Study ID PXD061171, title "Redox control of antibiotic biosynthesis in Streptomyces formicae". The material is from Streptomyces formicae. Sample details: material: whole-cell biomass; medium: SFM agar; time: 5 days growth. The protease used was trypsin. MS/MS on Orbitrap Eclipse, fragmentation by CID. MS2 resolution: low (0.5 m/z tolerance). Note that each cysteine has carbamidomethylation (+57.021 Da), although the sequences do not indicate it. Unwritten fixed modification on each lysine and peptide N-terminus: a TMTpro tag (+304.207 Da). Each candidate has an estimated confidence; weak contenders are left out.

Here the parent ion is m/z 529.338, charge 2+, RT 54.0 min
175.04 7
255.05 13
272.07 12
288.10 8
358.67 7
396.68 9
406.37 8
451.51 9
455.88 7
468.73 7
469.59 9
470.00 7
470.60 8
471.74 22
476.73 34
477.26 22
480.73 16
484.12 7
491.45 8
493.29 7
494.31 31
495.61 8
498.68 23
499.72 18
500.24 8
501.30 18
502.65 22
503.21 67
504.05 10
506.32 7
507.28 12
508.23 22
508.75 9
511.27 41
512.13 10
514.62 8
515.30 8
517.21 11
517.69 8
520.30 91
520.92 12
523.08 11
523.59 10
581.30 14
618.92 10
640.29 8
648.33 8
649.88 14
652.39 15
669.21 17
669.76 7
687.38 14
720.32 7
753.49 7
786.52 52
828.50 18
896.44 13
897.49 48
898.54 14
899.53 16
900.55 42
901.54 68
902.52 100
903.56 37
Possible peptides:
1. TAPLVPR (near certain, 99%)
Modifications: only the fixed ones
Elemental formula: C42[13C]7H85N11[15N]2O12
Share of listed intensity explained: 21%
Protein's organism: Streptomyces formicae
Neutral mass: 1056.661 Da
Interpreted peaks: 175.04 -> y1; 272.07 -> y2; 484.12 -> y4; 581.30 -> y5; 652.39 -> y6; 406.37 -> b1; 477.26 -> b2; 687.38 -> b4; 786.52 -> b5; 255.05 -> y2-NH3; 520.30 -> parent-H2O++